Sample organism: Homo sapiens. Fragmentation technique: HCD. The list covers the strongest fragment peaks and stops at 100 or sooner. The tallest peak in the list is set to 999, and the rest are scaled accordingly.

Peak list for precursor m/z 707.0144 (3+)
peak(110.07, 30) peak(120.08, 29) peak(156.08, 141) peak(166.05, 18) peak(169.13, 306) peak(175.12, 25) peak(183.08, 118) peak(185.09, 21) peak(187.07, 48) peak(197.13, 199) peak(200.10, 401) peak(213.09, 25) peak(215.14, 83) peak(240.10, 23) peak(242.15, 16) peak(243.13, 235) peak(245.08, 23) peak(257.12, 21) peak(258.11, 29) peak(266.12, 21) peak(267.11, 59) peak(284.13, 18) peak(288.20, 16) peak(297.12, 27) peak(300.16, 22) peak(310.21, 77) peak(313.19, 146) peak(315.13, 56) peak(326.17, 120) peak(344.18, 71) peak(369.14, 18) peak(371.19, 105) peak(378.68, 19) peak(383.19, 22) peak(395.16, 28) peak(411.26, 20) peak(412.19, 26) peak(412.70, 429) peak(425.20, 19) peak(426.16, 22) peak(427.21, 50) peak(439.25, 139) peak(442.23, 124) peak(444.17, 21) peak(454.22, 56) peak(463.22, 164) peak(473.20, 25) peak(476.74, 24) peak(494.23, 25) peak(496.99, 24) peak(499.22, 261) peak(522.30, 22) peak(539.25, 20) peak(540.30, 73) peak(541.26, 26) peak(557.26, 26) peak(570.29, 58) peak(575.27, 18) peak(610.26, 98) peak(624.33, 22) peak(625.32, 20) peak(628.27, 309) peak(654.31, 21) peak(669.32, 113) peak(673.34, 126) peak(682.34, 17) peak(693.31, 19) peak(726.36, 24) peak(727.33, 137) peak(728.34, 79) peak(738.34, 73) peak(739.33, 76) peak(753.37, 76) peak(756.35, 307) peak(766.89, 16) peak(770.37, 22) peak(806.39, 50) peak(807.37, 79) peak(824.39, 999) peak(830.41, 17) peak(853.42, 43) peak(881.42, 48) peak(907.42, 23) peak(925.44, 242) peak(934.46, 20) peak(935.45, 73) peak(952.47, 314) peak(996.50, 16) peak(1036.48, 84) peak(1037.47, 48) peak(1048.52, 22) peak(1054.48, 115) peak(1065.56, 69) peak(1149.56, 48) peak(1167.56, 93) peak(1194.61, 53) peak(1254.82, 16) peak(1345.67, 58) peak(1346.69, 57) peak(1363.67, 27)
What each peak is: 156.08 y1; 284.13 y2; 412.19 y3; 499.22 y4; 628.27 y5; 727.33 y6; 824.39 y7; 412.70 y7++; 925.44 y8; 463.22 y8++; 1054.48 y9; 1167.56 y10; 1363.67 y12; 682.34 y12++; 200.10 b2; 313.19 b3; 442.23 b4; 570.29 b5; 756.35 b7; 853.42 b8; 952.47 b9; 1065.56 b10; 1194.61 b11; 266.12 y2-H2O; 267.11 y2-NH3; 395.16 y3-NH3; 610.26 y5-H2O; 806.39 y7-H2O; 807.37 y7-NH3; 907.42 y8-H2O; 454.22 y8-H2O++; 1036.48 y9-H2O; 1037.47 y9-NH3; 1149.56 y10-H2O; 575.27 y10-H2O++; 1345.67 y12-H2O; 673.34 y12-H2O++; 830.41 y15-H2O++; 183.08 b2-NH3; 425.20 b4-NH3; 738.34 b7-H2O; 739.33 b7-NH3; 934.46 b9-H2O; 935.45 b9-NH3; 1048.52 b10-NH3; 169.13 int. PV-CO; 187.07 int. GE; 197.13 int. PV; 215.14 int. LE-CO; 240.10 int. EQ-H2O; 242.15 int. QL; 243.13 int. LE; 257.12 int. QQ; 258.11 int. EQ; 297.12 int. EQG-H2O; 310.21 int. PVL; 315.13 int. EQG; 326.17 int. EPV; 344.18 int. LET; 371.19 int. QLE; 383.19 int. GEPV; 439.25 int. EPVL; 444.17 int. EQGE; 473.20 int. ESQQ; 540.30 int. PVLET; 541.26 int. PVESQ; 669.32 int. PVESQQ; 110.07 H immonium
Candidates, best first:
1. AQLEQGEPVLETPVESQQH (99%)
Share of listed intensity explained: 90%; Protein match: Signal transducer and activator of transcription 2 (STAT2, P52630); Protein's organism: Homo sapiens; Precursor neutral mass: 2118.021 Da